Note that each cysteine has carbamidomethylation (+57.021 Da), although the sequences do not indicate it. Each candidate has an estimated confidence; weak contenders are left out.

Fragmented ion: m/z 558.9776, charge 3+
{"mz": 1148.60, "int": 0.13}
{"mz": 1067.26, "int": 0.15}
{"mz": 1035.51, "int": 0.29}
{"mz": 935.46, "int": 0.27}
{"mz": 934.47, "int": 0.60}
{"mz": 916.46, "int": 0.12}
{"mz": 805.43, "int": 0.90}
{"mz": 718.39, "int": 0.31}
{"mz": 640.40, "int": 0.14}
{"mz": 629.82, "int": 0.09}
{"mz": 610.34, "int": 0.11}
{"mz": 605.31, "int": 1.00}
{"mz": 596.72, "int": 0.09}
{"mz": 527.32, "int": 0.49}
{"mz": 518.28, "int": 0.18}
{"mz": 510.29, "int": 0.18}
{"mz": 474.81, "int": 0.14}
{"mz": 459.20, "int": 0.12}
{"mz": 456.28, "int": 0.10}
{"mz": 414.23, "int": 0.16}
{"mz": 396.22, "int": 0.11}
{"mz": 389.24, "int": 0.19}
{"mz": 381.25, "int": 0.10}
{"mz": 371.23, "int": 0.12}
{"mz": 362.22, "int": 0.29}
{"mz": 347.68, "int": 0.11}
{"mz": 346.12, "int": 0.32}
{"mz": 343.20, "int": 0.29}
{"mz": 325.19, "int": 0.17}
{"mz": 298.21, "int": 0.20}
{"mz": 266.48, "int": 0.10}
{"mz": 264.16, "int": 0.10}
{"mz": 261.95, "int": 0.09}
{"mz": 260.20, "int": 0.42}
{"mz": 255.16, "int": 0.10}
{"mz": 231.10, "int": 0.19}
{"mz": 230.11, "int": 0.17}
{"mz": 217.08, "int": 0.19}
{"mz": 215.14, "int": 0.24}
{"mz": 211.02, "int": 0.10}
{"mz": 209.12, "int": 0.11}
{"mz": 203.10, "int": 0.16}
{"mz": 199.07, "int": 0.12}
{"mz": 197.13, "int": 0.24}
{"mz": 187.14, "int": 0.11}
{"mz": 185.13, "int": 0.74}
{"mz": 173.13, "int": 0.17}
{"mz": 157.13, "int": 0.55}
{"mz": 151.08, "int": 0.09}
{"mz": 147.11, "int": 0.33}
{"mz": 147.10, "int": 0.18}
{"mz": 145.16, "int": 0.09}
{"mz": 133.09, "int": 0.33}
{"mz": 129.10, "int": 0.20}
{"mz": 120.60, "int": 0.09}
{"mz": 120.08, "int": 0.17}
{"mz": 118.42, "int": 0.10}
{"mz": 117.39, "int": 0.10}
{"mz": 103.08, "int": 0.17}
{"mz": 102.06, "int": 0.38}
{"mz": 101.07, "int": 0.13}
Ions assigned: 147.11 = y1 +K, 260.20 = y2 +L, 389.24 = y3 +E, 518.28 = y4 +E, 605.31 = y5 +S, 718.39 = y6 +L, 805.43 = y7 +S, 934.47 = y8 +E, 1035.51 = y9 +T, 1148.60 = y10 +L, 185.13 = b2 +IA, 298.21 = b3 +L, 527.32 = b5 +TQ, 640.40 = b6 +L, 129.10 = y1-H2O, 371.23 = y3-H2O, 916.46 = y8-H2O, 629.82 = y11-H2O^2, 381.25 = b4-H2O, 510.29 = b5-NH3, 157.13 = a2, 187.14 = int LT-CO, 197.13 = int LT-H2O, 199.07 = int ES-H2O, 203.10 = int TE-CO, 215.14 = int LT, 217.08 = int ES, 230.11 = int TQ, 231.10 = int TE, 325.19 = int LTQ-H2O, 343.20 = int LTQ, 346.12 = int SEE, 414.23 = int ALTQ, 456.28 = int LTQL, 459.20 = int LSEE, 101.07 = Q immonium, 102.06 = E immonium
Best match: IALTQLTESLSEELK [99%]
Formula: C73H127N17O27
Intensity explained: 76%
Backbone bonds with an ion: 12 of 14
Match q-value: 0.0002
Protein: Uncharacterized protein (AXG93_3022s1080, A0A176VDD6)
Observed mass: 1673.911 Da

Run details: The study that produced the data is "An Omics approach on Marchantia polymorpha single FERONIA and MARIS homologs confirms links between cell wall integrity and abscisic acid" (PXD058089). The sample under study is from Marchantia polymorpha. The sample: run type: fraction series; material: thallus with rhizoids; pooled conditions: Tak-1, Tak-2, Mpfer-1, Mpmri-1; extract: strong cation exchange fractionation; fraction: SCX fraction 6. The peptides come from proteins digested with trypsin. Acquired on Q Exactive Plus with HCD.